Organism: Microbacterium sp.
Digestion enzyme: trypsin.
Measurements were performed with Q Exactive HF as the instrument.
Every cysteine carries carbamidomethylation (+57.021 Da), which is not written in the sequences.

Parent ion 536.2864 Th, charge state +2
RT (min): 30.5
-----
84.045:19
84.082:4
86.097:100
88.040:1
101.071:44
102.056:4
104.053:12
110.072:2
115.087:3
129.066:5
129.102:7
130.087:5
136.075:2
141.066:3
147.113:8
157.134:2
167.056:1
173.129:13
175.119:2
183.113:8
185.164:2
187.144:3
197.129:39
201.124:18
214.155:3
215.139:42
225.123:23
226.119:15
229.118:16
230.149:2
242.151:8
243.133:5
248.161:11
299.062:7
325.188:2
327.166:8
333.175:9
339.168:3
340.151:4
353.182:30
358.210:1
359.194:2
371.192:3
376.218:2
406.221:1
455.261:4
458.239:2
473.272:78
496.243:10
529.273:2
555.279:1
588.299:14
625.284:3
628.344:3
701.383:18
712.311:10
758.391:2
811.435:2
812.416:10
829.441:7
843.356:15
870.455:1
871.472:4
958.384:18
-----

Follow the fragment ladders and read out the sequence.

The precursor is at m/z 536.2864, its charge is 2+, and its neutral mass is 1070.558 Da.

y-ion ladder, read starting at the C-terminus, from H2O plus a proton (19.018):
y1 147.113: +128.095 = K
y2 248.161: +101.048 = T
y3 376.218: +128.057 = Q
y4 473.272: +97.054 = P
y5 588.299: +115.027 = D
y6 701.383: +113.084 = L/I
y7 829.441: +128.058 = Q
Gap from the last y ion to MH+: 242.12 = possibly E + L/I, or K + N (order not shown)

Beginning at a proton (1.007), read the b ions from the N-terminus:
b2 243.133: +242.126 = possibly E + L/I, or K + N (order not shown)
b3 371.192: +128.059 = Q

What the steps support is [gap 242.126]QLDPQTK; they leave the rest open. L stands for leucine or isoleucine, which have the same mass.

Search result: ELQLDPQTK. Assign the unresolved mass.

Gap 242.126 -> EL (242.127)
Calculated mass 1070.561 Da; observed 1070.558 Da.

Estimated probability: 0.99
What each peak is: 84.045 imm. E-H2O, 84.082 imm. K-NH3, 86.097 imm. L/I, 88.040 imm. D, 101.071 imm. Q, 102.056 a1, 129.102 y1-H2O, 130.087 y1-NH3, 147.113 y1, 214.155 internal LQ-CO, 215.139 a2, 225.123 b2-H2O, 226.119 internal PQ, 230.149 y2-H2O, 242.151 internal LQ, 243.133 b2, 248.161 y2, 327.166 internal PQT, 353.182 b3-H2O, 358.210 y3-H2O, 359.194 y3-NH3, 371.192 b3, 376.218 y3, 406.221 y7-H2O 2+, 455.261 y4-H2O, 473.272 y4, 588.299 y5, 701.383 y6, 811.435 y7-H2O, 812.416 y7-NH3, 829.441 y7
Probably co-isolated: IDMSEYGEK (2+), giving 229.118 b2, 333.175 y3, 496.243 y4, 625.284 y5, 712.311 y6, 843.356 y7, 958.384 y8